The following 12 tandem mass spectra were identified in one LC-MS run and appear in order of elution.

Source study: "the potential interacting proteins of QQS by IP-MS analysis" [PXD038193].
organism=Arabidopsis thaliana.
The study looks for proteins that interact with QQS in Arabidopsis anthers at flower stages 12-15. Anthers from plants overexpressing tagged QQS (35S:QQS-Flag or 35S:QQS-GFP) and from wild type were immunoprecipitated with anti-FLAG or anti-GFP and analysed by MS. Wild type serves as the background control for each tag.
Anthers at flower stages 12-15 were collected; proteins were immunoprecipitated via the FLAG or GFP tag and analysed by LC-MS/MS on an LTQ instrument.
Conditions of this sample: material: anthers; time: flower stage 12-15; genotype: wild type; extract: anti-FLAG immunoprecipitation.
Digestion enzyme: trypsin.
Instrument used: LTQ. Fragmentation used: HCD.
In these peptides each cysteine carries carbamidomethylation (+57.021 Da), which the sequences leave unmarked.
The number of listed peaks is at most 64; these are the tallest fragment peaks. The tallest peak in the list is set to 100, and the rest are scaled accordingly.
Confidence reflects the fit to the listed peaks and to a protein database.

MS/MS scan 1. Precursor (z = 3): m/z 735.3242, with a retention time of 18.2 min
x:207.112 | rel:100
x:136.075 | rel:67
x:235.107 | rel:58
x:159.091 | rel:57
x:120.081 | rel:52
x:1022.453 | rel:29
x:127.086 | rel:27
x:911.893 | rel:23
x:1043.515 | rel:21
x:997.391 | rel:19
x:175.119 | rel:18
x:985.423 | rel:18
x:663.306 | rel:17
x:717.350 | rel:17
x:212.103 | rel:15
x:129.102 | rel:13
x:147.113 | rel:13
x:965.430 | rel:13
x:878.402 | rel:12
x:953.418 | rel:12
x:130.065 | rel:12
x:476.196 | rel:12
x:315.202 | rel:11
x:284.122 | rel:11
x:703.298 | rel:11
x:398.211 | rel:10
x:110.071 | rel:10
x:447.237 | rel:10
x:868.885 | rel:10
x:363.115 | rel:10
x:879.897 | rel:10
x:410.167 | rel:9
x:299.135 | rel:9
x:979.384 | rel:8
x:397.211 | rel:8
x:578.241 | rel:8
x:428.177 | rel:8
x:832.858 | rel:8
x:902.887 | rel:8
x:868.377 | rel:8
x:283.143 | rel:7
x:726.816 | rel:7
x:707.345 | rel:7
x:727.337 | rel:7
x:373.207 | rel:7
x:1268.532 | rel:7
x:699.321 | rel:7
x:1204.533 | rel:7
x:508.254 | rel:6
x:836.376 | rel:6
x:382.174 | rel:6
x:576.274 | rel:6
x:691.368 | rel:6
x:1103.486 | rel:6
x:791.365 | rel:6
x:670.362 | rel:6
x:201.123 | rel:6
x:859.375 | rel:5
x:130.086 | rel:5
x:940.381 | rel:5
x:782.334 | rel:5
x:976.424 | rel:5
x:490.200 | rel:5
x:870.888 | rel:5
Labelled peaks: 110.07 [H immonium], 120.08 [F immonium], 136.08 [Y immonium], 175.12 [y1], 207.11 [a2], 235.11 [b2], 382.17 [b3], 670.36 [y7-CH4SO], 703.30 [y13^2], 782.33 [y15^2], 832.86 [y16^2], 836.38 [y17-CH4SO^2], 859.38 [y17-H2O^2], 868.38 [y17^2], 868.89 [y17^2 M+1], 879.90 [y18-CH4SO^2], 902.89 [y18-H2O^2], 911.89 [y18^2], 976.42 [y19-H2O^2], 985.42 [y19^2], 1103.49 [y11-CH4SO], 1204.53 [y12-CH4SO], 1268.53 [y12]
Top hit: AYFSATSAHTCTGDGNAM(+15.99)VAR
ID confidence: 90%
PTMs: oxidation on M18
Bond coverage: 8 of 20
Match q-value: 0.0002

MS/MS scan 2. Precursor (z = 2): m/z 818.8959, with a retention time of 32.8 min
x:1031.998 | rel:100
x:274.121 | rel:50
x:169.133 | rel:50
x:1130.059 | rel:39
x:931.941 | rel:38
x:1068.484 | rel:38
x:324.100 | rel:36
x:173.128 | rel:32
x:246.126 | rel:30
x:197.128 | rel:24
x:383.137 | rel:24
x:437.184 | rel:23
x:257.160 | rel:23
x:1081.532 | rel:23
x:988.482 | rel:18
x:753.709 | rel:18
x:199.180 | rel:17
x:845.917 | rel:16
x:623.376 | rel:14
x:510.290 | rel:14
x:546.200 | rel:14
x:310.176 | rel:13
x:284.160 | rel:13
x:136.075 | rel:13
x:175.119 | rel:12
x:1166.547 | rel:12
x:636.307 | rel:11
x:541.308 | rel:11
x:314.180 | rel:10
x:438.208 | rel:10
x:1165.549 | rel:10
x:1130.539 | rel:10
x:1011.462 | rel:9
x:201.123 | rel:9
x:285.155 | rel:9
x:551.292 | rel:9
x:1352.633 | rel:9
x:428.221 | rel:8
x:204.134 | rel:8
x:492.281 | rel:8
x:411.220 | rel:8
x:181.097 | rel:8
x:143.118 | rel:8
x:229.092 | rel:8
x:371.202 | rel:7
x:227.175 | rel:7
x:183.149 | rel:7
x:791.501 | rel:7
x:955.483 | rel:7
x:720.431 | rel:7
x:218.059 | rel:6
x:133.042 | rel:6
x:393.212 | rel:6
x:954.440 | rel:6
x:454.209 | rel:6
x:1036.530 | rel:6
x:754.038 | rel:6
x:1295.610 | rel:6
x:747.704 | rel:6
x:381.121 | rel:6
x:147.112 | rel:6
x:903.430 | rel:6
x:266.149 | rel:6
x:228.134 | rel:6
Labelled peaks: 147.11 [y1], 204.13 [y2], 257.16 [a4], 285.16 [b4], 438.21 [b7-H2O], 551.29 [b8-H2O], 636.31 [y8], 954.44 [y12], 1011.46 [y13], 1068.48 [y14], 1295.61 [y17], 1352.63 [y18]
Top hit: GGGIGGGIGGGGGFGGGGGFGK
ID confidence: 90%
PTMs: none
Bond coverage: 8 of 21
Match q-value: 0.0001

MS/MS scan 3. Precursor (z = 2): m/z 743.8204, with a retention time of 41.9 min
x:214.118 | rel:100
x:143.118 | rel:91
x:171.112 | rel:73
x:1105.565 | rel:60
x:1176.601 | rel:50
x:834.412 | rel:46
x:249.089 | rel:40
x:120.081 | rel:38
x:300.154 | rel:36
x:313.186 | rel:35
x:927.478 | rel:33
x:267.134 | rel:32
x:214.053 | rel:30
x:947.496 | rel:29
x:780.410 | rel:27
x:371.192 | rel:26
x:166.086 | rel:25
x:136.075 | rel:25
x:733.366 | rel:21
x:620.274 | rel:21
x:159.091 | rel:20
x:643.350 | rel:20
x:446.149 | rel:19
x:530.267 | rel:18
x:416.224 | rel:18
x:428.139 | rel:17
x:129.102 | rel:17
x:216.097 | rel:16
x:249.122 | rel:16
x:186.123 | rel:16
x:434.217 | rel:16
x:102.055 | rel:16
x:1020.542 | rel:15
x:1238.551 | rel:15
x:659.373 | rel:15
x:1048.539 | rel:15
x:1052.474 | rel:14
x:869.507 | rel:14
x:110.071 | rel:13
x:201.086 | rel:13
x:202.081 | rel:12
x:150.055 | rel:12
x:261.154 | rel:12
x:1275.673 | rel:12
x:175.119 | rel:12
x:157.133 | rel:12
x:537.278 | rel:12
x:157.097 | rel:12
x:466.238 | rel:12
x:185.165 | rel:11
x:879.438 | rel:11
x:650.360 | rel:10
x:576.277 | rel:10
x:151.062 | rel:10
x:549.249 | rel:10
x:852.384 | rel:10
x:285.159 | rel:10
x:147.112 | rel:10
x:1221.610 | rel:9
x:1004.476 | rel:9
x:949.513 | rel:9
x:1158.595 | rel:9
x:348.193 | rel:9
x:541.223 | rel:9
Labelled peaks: 102.06 [E immonium], 120.08 [F immonium], 129.10 [y1-H2O], 147.11 [y1], 159.09 [W immonium], 249.09 [b2], 261.15 [y2], 576.28 [y4], 852.38 [y6], 1052.47 [y8], 1238.55 [y9]
Top hit: TM(+15.99)WAEFEWENK
ID confidence: 90%
PTMs: oxidation on M2
Bond coverage: 6 of 10
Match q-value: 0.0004

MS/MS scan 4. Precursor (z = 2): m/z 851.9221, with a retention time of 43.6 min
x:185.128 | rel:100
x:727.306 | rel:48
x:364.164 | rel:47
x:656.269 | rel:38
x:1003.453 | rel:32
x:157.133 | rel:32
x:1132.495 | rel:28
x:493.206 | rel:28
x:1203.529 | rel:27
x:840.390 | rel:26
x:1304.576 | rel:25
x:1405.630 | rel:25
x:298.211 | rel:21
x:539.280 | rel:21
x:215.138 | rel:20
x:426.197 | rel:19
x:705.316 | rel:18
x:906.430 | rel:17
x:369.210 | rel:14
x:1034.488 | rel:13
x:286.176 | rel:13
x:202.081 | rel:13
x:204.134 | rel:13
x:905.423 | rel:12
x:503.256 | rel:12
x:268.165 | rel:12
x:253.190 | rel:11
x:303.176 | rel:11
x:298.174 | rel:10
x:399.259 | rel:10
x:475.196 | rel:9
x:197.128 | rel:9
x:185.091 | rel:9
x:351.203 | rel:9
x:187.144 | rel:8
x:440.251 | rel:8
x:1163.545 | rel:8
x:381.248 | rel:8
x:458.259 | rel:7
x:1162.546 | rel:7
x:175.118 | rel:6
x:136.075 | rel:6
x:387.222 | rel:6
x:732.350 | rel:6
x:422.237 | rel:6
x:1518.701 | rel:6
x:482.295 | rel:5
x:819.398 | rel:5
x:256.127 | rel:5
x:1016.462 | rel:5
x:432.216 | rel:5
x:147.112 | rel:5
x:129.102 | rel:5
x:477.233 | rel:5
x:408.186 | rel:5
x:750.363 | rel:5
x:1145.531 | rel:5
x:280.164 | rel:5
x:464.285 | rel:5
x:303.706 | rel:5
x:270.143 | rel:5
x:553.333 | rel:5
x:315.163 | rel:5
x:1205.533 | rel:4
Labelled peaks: 129.10 [y1-H2O], 136.08 [Y immonium], 147.11 [y1], 157.13 [a2], 185.13 [b2], 187.14 [int. LT-CO], 197.13 [int. LT-H2O], 204.13 [y2], 215.14 [int. LT], 268.17 [int. ALT-H2O], 286.18 [int. ALT], 298.21 [b3], 364.16 [y3], 381.25 [b4-H2O], 387.22 [int. ALTT], 399.26 [b4], 475.20 [y4-H2O], 477.23 [int. AEYL], 482.30 [b5-H2O], 493.21 [y4], 553.33 [b6-H2O], 656.27 [y5], 727.31 [y6], 840.39 [y7], 1003.45 [y8], 1132.50 [y9], 1203.53 [y10], 1304.58 [y11], 1405.63 [y12], 1518.70 [y13]
Top hit: IALTTAEYLAYECGK
ID confidence: 99%
PTMs: only the fixed ones
Bond coverage: 13 of 14
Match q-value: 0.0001

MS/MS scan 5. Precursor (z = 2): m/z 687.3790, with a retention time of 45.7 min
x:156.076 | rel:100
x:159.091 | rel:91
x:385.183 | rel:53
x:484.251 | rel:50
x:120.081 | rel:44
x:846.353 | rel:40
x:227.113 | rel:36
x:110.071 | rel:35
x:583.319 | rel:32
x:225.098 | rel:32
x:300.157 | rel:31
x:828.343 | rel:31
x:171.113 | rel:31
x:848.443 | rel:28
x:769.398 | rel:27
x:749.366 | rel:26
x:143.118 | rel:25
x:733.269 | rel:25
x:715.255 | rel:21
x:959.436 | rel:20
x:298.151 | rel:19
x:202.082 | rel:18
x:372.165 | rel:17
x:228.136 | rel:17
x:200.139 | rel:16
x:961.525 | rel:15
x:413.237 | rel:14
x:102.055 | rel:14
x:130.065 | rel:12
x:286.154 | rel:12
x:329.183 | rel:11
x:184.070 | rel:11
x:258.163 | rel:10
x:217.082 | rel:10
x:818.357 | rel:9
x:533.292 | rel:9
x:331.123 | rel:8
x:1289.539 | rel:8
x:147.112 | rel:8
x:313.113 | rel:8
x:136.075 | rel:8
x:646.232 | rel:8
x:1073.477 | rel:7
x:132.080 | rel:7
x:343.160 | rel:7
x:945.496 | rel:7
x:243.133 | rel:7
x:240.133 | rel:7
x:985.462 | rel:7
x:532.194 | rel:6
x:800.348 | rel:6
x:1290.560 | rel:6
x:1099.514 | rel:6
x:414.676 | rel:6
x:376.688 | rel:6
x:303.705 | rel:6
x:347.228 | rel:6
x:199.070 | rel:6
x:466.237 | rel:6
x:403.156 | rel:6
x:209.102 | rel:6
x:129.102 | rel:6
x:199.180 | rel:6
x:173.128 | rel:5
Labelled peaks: 102.06 [E immonium], 129.10 [y1-H2O], 143.12 [a2], 147.11 [y1], 171.11 [b2], 300.16 [b3], 347.23 [y3], 413.24 [b4], 533.29 [y5], 749.37 [y7], 848.44 [y8], 961.53 [y9]
Top hit: GLELLVSEGESIK
ID confidence: 99%
PTMs: none
Bond coverage: 8 of 12
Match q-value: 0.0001

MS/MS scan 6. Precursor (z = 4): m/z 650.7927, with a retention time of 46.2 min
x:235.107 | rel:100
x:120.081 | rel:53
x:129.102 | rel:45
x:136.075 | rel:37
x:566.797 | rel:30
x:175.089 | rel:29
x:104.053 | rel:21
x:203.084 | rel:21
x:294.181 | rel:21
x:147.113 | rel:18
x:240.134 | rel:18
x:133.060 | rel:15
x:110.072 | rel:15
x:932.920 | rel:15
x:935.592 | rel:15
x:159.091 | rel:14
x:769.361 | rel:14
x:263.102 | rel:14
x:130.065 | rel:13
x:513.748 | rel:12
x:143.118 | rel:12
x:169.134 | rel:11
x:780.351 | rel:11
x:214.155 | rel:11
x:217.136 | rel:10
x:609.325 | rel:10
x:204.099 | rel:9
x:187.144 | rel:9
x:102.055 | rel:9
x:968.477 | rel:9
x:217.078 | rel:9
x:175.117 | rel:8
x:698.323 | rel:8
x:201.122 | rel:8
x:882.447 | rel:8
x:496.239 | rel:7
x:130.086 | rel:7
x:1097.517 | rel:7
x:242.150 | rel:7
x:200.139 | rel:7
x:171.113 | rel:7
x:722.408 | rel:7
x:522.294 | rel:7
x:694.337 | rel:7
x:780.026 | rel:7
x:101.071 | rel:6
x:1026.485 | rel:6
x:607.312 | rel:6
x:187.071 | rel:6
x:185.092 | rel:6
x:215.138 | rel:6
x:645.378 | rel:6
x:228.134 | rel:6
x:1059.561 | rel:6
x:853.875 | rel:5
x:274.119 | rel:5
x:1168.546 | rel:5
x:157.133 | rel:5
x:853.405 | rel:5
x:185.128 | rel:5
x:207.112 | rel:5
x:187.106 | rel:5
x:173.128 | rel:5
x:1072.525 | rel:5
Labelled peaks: 102.06 [E immonium], 104.05 [M immonium], 110.07 [H immonium], 120.08 [F immonium], 129.10 [y1-H2O], 130.09 [y1-NH3], 147.11 [y1], 159.09 [W immonium], 235.11 [a2], 263.10 [b2], 294.18 [y2], 522.29 [y4], 694.34 [y6], 780.03 [y20^3], 853.88 [b14^2], 932.92 [y16^2]
Top hit: DFTDEKPMAWSHFNAEGDVEFK
ID confidence: 90%
PTMs: none
Bond coverage: 7 of 21
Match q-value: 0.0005

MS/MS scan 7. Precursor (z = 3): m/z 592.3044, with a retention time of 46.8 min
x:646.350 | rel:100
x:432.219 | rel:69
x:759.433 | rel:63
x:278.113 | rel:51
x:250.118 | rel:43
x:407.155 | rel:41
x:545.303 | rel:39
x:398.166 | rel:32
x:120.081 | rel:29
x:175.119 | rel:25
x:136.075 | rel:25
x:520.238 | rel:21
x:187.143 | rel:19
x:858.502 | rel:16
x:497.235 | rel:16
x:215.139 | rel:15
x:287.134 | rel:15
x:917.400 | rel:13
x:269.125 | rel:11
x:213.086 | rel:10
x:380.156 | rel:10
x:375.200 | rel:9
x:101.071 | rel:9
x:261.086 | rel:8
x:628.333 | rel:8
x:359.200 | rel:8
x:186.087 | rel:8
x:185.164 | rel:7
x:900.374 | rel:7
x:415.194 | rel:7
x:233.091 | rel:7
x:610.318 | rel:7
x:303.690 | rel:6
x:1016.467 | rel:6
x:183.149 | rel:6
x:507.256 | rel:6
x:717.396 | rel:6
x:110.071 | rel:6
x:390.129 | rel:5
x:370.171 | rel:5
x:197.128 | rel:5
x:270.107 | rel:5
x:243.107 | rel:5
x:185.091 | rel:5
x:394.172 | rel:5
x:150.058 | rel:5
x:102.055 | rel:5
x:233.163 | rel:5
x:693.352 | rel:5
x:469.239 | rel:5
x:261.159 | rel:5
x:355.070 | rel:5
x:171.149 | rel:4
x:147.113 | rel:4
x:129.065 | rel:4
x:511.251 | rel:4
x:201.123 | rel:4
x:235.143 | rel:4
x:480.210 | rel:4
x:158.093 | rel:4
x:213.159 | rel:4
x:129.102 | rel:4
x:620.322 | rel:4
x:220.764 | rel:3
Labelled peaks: 101.07 [Q immonium], 102.06 [E immonium], 129.07 [int. GA], 136.08 [Y immonium], 158.09 [y1-NH3], 175.12 [y1], 185.09 [int. PD-CO], 185.16 [int. VI-CO], 186.09 [int. GQ], 187.14 [int. IT-CO], 197.13 [int. IT-H2O], 213.09 [int. PD], 213.16 [int. VI], 215.14 [int. IT], 250.12 [a2], 261.09 [b2-NH3], 270.11 [int. PDG], 278.11 [b2], 287.13 [y2-NH3], 375.20 [y3], 390.13 [b3-NH3], 398.17 [int. PDGQ], 407.16 [b3], 415.19 [y4-NH3], 432.22 [y4], 497.24 [int. PDGQV], 520.24 [b4], 545.30 [y5], 610.32 [int. PDGQVI], 628.33 [y12^2], 646.35 [y6], 759.43 [y7], 858.50 [y8], 900.37 [b8-NH3], 917.40 [b8], 1016.47 [b9]
Top hit: NYELPDGQVITIGAER
ID confidence: 99%
PTMs: none
Bond coverage: 10 of 15
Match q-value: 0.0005

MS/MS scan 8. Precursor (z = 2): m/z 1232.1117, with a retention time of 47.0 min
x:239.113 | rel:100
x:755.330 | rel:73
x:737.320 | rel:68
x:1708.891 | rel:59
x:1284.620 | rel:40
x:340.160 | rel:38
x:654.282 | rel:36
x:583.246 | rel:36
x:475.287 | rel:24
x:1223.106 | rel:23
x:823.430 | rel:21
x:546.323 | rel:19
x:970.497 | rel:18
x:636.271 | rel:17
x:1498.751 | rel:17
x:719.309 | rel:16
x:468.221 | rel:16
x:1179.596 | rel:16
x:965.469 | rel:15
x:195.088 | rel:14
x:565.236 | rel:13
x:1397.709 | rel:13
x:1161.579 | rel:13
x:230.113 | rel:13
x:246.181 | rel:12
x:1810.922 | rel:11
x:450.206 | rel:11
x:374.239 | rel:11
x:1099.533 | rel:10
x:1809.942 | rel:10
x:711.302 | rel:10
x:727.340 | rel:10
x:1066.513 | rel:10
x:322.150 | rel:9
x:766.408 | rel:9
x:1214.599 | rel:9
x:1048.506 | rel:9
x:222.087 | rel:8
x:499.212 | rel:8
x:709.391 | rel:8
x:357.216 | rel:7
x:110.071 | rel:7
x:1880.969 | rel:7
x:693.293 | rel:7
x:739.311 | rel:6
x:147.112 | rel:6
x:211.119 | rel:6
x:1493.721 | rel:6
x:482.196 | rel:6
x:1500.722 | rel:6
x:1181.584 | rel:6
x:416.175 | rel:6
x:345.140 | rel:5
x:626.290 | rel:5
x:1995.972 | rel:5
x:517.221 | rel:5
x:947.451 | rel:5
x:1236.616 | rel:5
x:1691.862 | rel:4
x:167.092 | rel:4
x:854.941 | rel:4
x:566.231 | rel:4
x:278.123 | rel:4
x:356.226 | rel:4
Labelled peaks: 110.07 [H immonium], 147.11 [y1], 211.12 [a2], 230.11 [int. TQ], 239.11 [b2], 246.18 [y2], 322.15 [b3-H2O], 340.16 [b3], 345.14 [int. TQD], 356.23 [y3-H2O], 357.22 [y3-NH3], 374.24 [y3], 416.18 [int. TQDA], 450.21 [b4-H2O], 468.22 [b4], 475.29 [y4], 482.20 [int. HTQD], 546.32 [y5], 565.24 [b5-H2O], 583.25 [b5], 626.29 [a6], 636.27 [b6-H2O], 654.28 [b6], 709.39 [y6], 727.34 [a7], 737.32 [b7-H2O], 755.33 [b7], 766.41 [y7], 823.43 [y8], 854.94 [y16^2], 947.45 [b9-H2O], 965.47 [b9], 970.50 [y9], 1048.51 [b10-H2O], 1066.51 [b10], 1099.53 [y10], 1161.58 [b11-H2O], 1179.60 [b11], 1181.58 [y22^2], 1223.11 [p-H2O^2], 1236.62 [b12], 1284.62 [y12], 1397.71 [y13], 1493.72 [b14], 1498.75 [y14], 1691.86 [y16-NH3], 1708.89 [y16], 1809.94 [y17], 1880.97 [y18]
Top hit: THTQDATPLTLGQEFGGYATQVK
ID confidence: 99%
PTMs: none
Bond coverage: 21 of 22
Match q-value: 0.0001

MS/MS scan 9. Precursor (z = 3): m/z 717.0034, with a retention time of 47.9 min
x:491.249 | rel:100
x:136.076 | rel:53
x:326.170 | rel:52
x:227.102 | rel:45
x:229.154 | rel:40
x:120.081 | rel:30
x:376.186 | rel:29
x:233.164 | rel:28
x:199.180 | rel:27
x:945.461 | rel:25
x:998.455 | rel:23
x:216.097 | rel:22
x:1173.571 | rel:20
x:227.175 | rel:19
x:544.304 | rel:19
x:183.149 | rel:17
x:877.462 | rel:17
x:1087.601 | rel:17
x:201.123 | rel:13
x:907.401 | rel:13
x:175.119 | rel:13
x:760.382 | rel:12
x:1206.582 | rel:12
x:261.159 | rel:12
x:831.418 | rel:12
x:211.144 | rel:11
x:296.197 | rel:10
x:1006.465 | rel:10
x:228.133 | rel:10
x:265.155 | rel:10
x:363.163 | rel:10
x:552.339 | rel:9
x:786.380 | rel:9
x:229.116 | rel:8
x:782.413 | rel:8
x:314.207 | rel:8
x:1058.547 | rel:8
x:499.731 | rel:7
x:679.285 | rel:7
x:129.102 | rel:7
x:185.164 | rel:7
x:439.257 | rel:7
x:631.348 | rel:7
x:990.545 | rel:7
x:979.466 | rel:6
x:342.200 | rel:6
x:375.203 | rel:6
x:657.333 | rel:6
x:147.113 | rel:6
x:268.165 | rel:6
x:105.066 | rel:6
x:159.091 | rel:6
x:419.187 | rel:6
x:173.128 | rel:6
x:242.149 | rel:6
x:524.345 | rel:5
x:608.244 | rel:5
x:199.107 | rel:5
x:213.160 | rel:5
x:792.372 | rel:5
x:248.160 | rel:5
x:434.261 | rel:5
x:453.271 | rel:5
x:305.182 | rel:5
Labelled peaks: 120.08 [F immonium], 136.08 [Y immonium], 175.12 [y1], 216.10 [b2], 363.16 [b3], 499.73 [y8^2], 657.33 [y5], 786.38 [y6], 998.46 [y8]
Top hit: SQFVQVFNNSPDETAYFR
ID confidence: 90%
PTMs: none
Bond coverage: 6 of 17
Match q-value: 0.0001
Likely also present: LLSLVDLASDDSGK (2+), giving 147.11 [y1], 227.18 [b2], 314.21 [b3], 679.29 [y7], 792.37 [y8], 907.40 [y9], 1006.47 [y10], 1206.58 [y12]

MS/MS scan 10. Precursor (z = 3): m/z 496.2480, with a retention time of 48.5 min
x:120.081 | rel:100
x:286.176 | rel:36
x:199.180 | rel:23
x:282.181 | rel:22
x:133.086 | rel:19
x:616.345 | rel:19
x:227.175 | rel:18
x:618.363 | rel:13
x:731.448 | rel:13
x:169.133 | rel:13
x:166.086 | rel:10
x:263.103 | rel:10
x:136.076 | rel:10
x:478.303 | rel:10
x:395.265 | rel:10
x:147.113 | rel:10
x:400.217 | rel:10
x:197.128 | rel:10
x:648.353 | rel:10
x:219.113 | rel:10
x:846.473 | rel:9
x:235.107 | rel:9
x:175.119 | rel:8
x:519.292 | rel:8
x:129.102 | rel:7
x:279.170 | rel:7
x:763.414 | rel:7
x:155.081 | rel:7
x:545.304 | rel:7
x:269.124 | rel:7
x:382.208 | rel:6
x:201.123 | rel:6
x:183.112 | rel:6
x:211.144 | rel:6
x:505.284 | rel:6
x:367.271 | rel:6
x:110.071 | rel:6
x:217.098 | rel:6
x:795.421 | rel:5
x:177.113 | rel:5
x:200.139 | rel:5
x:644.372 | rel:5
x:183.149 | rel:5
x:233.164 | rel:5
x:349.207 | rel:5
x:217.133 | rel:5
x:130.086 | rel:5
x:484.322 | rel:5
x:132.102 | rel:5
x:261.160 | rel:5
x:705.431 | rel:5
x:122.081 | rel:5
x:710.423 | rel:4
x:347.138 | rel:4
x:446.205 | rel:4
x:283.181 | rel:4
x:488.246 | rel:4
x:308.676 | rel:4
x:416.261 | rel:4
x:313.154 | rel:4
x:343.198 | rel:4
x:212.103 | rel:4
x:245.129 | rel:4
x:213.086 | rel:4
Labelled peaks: 120.08 [F immonium], 129.10 [y1-H2O], 130.09 [y1-NH3], 147.11 [y1], 347.14 [b3], 349.21 [y3], 446.21 [b4], 648.35 [y6], 795.42 [y7]
Top hit: TNMVM(+15.99)VFGEITTK
ID confidence: 98%
PTMs: oxidation on M5
Bond coverage: 6 of 12
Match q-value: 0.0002

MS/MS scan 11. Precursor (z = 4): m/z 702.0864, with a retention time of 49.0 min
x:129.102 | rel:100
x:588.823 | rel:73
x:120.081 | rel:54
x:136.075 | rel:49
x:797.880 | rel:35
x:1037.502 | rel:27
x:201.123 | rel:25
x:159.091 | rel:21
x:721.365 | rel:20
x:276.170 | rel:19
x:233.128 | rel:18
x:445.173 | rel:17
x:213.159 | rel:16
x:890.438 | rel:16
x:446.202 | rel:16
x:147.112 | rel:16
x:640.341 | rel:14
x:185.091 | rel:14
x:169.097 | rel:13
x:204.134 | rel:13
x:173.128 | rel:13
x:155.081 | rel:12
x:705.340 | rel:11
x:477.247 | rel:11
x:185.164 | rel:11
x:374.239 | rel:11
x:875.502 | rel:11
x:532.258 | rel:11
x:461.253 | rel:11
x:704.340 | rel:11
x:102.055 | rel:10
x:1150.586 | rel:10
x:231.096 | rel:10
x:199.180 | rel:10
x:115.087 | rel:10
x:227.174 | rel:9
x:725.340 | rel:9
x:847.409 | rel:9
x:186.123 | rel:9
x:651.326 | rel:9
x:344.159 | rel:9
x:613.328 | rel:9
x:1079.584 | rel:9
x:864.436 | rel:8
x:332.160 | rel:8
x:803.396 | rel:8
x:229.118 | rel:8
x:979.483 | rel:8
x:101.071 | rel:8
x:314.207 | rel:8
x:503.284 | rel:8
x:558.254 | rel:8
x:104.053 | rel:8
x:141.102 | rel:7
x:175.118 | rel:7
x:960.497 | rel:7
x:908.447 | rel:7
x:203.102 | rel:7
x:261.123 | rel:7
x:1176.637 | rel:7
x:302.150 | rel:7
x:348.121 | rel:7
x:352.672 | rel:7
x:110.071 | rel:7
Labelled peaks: 102.06 [E immonium], 104.05 [M immonium], 110.07 [H immonium], 120.08 [F immonium], 129.10 [y1-H2O], 136.08 [Y immonium], 147.11 [y1], 186.12 [y2-H2O], 204.13 [y2], 276.17 [b2], 332.16 [int. PAY], 348.12 [int. SME], 352.67 [b6-NH3^2], 374.24 [y4], 445.17 [int. EPSM], 446.20 [int. PAYN], 503.28 [y5], 532.26 [y14^3], 558.25 [int. PSMEI], 640.34 [y6], 704.34 [b6-NH3], 721.37 [b6], 797.88 [y14^2], 803.40 [y7], 890.44 [y8], 1037.50 [y9], 1150.59 [y10]
Top hit: FKPAYNPYTEPSMEIFSYHEGLGK
ID confidence: 99%
PTMs: none
Bond coverage: 12 of 23
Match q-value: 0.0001

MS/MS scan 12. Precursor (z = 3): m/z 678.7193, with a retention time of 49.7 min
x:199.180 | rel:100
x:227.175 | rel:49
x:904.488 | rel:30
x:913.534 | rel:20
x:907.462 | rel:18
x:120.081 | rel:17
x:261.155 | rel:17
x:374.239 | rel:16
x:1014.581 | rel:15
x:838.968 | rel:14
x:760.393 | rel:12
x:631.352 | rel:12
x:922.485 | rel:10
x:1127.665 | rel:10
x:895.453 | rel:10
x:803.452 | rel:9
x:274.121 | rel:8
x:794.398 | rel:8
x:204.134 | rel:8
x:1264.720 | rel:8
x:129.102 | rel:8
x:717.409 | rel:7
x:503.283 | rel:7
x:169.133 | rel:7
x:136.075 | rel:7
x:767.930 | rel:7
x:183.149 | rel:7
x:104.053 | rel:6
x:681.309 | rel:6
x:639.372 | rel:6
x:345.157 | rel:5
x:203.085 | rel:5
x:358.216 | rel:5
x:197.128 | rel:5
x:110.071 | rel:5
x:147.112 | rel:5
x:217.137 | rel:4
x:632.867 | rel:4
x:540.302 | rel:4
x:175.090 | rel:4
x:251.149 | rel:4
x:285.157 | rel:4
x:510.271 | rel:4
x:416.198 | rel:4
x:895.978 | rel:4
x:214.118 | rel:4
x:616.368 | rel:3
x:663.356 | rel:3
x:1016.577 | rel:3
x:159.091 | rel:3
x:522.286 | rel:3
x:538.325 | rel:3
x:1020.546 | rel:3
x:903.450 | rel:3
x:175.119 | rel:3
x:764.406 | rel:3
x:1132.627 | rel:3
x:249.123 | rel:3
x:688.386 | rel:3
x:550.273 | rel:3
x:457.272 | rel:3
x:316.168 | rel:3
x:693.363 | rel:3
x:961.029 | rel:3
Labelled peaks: 104.05 [M immonium], 110.07 [H immonium], 129.10 [y1-H2O], 147.11 [y1], 169.13 [int. PV-CO], 175.09 [int. MA-CO], 197.13 [int. PV], 199.18 [a2], 203.09 [int. MA], 204.13 [y2], 214.12 [int. AAA], 227.18 [b2], 251.15 [int. HL], 261.16 [y3], 274.12 [int. MAA], 285.16 [int. AAAA], 316.17 [int. IMA], 345.16 [int. MAAA], 358.22 [b3], 374.24 [y4], 457.27 [y9^2], 503.28 [y5], 540.30 [int. PVTLE], 616.37 [y6], 632.87 [y12^2], 688.39 [y13-NH3^2], 717.41 [y7], 767.93 [y15^2], 803.45 [y16^2], 838.97 [y17^2], 895.98 [y18-NH3^2], 904.49 [y18^2], 913.53 [y9], 961.03 [y19^2], 1014.58 [y10], 1127.67 [y11], 1264.72 [y12]
Top hit: IIMAAAAQHLTPVTLELGGK
ID confidence: 99%
PTMs: none
Bond coverage: 16 of 19
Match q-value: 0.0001